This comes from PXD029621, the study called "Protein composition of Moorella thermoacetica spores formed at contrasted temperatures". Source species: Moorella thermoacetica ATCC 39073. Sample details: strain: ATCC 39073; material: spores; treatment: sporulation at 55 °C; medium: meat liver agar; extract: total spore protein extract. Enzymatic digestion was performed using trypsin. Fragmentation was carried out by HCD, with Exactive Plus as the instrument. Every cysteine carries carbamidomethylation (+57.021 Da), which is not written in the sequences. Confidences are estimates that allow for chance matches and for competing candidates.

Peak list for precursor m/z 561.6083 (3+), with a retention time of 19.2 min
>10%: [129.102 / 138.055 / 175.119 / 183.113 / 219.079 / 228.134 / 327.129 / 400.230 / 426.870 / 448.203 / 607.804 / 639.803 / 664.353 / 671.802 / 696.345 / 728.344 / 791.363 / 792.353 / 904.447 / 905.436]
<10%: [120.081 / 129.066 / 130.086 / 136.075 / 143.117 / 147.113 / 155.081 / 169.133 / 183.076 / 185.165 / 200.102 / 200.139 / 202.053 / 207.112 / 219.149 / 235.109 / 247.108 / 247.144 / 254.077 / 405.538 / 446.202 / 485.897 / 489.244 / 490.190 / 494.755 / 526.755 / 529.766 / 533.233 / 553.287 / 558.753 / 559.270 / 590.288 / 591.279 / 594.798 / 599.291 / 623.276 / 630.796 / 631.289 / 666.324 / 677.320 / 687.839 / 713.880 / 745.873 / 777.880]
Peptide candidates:
1. GAVLPEM(ox)M(ox)RHEGPAR: almost certain, 99%
Molecular formula: C69H115N23O22S2 | Precursor error: +0.1 ppm | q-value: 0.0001 | Measured neutral mass: 1681.803 Da | Order not shown by the fragments: G1-A2, M7-E11, G12-A14
Labelled peaks:
* 129.066 = b2
* 175.119 = y1
* 200.139 = a3
* 228.134 = b3
* 400.230 = y4
* 485.897 = y12³⁺
* 526.755 = y9-CH4SO²⁺
* 558.753 = y9²⁺
* 591.279 = y10-CH4SO²⁺
* 623.276 = y10²⁺
* 639.803 = y11-CH4SO²⁺
* 671.802 = y11²⁺
* 696.345 = y12-CH4SO²⁺
* 728.344 = y12²⁺
* 777.880 = y13²⁺
Likely also present: AM(ox)INSTNAER, 2+, precursor 561.76. Ions: b2 219.079, y4 489.244, y5 590.288, y6 677.320, y7 791.363, y8 904.447